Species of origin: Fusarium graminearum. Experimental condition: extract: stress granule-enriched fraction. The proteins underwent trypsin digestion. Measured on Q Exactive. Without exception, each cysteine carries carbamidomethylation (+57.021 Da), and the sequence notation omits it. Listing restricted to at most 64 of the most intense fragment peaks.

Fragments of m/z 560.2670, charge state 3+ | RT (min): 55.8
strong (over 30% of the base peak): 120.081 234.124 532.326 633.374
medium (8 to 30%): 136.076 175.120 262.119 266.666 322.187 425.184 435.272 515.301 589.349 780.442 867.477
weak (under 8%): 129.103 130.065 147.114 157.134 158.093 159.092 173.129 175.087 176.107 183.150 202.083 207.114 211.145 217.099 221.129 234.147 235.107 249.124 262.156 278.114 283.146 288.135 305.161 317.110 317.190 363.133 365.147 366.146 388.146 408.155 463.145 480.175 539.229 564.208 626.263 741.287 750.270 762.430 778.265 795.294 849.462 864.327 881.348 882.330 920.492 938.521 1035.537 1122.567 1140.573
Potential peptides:
1. NFYNSDASFTPLFR (firm)
PTMs: none | Chemical formula: C78H107N19O23 | Precursor mass error: +0.3 ppm | Protein's organism: Gibberella zeae | Residues the ladder does not order: N1-F2
Peak identities: 532.326 y4 | 120.081 immonium F | 633.374 y5 | 234.124 a2 | 780.442 y6 | 136.076 immonium Y | 266.666 y4 2+ | 867.477 y7 | 435.272 y3 | 175.120 y1 | 425.184 b3 | 262.119 b2 | 515.301 y4-NH3 | 322.187 y2 | 217.099 int(SF-H2O) | 849.462 y7-H2O | 762.430 y6-H2O | 305.161 y2-NH3 | 207.114 int(SF-CO) | 183.150 int(PL-CO) | 278.114 int(YN) | 938.521 y8 | 211.145 int(PL) | 317.110 int(NSD) | 1035.537 y9-H2O | 202.083 int(NS) | 1140.573 y10 | 795.294 b7-NH3 | 480.175 int(YNSD) | 1122.567 y10-H2O | 741.287 b6 | 881.348 b8-H2O | 249.124 int(FT) | 882.330 b8-NH3 | 158.093 y1-NH3 | 221.129 int(FT-CO) | 235.107 int(SF) | 317.190 y5 2+ | 365.147 int(YNS) | 408.155 b3-NH3 | 388.146 int(NSDA) | 626.263 b5 | 539.229 b4